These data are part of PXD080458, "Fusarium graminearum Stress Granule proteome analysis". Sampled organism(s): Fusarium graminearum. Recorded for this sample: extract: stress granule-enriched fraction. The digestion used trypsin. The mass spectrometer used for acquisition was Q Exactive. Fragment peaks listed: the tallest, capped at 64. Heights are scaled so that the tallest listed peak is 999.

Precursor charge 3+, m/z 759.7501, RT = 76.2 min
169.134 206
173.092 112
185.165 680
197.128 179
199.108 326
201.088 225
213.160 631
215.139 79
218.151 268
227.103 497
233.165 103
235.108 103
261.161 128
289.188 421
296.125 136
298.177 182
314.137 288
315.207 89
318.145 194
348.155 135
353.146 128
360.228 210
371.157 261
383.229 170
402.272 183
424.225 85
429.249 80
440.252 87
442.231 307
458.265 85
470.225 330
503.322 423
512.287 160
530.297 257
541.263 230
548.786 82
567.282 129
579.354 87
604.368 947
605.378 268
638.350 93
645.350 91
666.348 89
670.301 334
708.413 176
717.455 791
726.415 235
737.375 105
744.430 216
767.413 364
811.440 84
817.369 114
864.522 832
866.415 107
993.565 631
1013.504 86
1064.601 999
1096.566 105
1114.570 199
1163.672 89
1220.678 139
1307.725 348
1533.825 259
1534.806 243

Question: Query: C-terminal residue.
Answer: K (lysine).

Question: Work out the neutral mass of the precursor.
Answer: 2276.228 Da, which is the difference m/z − 1.00728 multiplied by 3.

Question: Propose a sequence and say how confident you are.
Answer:
1) VLFSTPVPESGVAEFLTTLAAK 99%

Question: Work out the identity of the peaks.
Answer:
mz,ion
1064.601,y10
604.368,y6
864.522,y8
717.455,y7
185.165,a2
213.160,b2
993.565,y9
227.103,int PE
503.322,y5
289.188,y3
767.413,y15++
1307.725,y13
470.225,int PESGV
199.108,int TP
314.137,int PES
218.151,y2
371.157,int PESG
1533.825,y15
530.297,b5-H2O
726.415,b7-H2O
541.263,int PESGVA
201.088,int AE
744.430,b7
360.228,b3
169.134,int PV-CO
402.272,y4
298.177,int TPV
197.128,int PV
296.125,int PES-H2O
348.155,int AEF
567.282,int PVPESG
261.161,int LF
173.092,int AE-CO
1096.566,b11-H2O
235.108,int FS
233.165,int LF-CO
1163.672,y11
429.249,b4-H2O
215.139,int LT

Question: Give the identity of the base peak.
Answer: The ion y10 gives the peak at m/z 1064.601; it corresponds to the last 10 residues (AEFLTTLAAK), charge 1+.

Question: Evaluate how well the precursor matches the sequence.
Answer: Calculated m/z: 759.7507; error: -0.8 ppm.

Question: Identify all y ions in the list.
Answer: y2, y3, y4, y5, y6, y7, y8, y9, y10, y11, y13 and y15.

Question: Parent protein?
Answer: MoaB/Mog domain-containing protein (FUG_LOCUS350217, A0A4E9DZT5, Gibberella zeae), residues 244 to 265.